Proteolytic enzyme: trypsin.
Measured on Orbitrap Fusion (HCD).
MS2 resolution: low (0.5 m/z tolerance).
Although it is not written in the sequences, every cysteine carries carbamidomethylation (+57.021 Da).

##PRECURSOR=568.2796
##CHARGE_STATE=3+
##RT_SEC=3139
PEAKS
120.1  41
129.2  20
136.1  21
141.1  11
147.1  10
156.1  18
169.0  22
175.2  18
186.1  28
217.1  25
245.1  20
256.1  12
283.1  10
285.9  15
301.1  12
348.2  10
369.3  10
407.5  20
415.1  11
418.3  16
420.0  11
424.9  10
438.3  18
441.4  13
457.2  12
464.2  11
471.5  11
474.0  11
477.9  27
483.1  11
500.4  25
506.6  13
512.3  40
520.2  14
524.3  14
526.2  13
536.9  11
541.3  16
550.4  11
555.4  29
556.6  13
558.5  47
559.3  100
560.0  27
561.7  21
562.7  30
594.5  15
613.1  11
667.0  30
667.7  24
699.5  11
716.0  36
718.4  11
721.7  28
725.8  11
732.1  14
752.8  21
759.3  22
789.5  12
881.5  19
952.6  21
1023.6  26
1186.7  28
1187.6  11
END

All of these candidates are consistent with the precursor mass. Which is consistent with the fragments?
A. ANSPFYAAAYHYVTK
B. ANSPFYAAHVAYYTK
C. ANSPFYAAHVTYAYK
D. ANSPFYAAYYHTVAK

Which one? D, ANSPFYAAYYHTVAK.

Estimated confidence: very strong
Matched peaks: imm F (120.1), imm Y (136.1), y1 (147.1), b2 (186.1), b3-NH3 (256.1), y4 (418.3), y7^2 (441.4), y9^2 (512.3), y5 (555.4), y5 isotope (556.6), y11^2 (667.0), y12^2 (716.0), y6 (718.4), y13^2 (759.3), y7 (881.5), y8 (952.6), y9 (1023.6), y10 (1186.7), y10 isotope (1187.6)